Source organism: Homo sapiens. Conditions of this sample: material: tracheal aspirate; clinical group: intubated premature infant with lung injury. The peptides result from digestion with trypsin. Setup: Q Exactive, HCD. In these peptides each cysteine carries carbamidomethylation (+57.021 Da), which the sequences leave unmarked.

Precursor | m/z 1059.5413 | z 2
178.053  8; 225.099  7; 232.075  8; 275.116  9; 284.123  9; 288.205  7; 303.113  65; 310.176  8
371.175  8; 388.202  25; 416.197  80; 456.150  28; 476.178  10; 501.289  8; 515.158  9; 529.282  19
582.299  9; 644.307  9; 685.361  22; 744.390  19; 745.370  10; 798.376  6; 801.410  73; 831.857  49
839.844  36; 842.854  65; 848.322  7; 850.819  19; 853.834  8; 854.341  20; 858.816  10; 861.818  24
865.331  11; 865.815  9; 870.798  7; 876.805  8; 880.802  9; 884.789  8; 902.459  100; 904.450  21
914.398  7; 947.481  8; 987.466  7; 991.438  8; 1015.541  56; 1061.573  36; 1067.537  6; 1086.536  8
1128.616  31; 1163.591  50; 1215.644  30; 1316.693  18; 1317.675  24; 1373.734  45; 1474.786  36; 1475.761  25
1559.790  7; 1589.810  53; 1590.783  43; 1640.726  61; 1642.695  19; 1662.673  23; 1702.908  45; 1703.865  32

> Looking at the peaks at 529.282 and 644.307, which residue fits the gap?
Gap: 115.025 | Match: aspartate (D) | Residue mass: 115.027

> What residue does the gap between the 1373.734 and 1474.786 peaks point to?
Spacing 101.052 -> threonine (T), residue mass 101.048.

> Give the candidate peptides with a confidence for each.
CAAILDTGTSLITGPTEEIR (prob. 99%)

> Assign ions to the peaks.
288.205 [y2 +IR], 744.390 [y6], 801.410 [y7 +G], 902.459 [y8 +T], 1015.541 [y9 +I], 1128.616 [y10 +L], 1215.644 [y11 +S], 1316.693 [y12 +T], 1373.734 [y13 +G], 1474.786 [y14 +T], 1589.810 [y15 +D], 1702.908 [y16 +L], 232.075 [b2 +CA], 303.113 [b3 +A], 416.197 [b4 +I], 529.282 [b5 +L], 644.307 [b6 +D], 1317.675 [b13], 275.116 [a3], 388.202 [a4], 501.289 [a5]